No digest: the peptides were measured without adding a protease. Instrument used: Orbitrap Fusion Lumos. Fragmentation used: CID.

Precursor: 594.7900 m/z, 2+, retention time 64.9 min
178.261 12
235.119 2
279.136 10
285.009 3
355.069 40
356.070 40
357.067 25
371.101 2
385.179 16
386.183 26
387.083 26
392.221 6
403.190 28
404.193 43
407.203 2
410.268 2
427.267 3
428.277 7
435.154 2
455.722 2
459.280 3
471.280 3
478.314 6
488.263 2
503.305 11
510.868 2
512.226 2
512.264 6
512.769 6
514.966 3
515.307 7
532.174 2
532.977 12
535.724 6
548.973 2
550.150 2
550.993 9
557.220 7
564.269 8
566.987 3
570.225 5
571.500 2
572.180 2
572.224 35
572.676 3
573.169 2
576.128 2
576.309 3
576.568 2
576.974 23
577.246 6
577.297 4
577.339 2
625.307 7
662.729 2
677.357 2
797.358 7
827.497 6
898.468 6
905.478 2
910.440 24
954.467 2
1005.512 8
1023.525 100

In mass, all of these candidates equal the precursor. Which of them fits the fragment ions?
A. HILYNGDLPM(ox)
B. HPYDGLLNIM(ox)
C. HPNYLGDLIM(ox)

Candidate C. Matched b and y ions: 3 for A, 8 for B and 13 for C.

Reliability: secure, 98%
Peaks accounted for: 235.12 [b2]; 279.14 [y2]; 392.22 [y3]; 455.72 [b8++]; 512.23 [b4]; 512.26 [b9++]; 512.77 [b9++ isotope]; 564.27 [y5]; 625.31 [b5]; 677.36 [y6]; 797.36 [b7]; 910.44 [b8]; 954.47 [y8]; 1005.51 [b9-H2O]; 1023.53 [b9]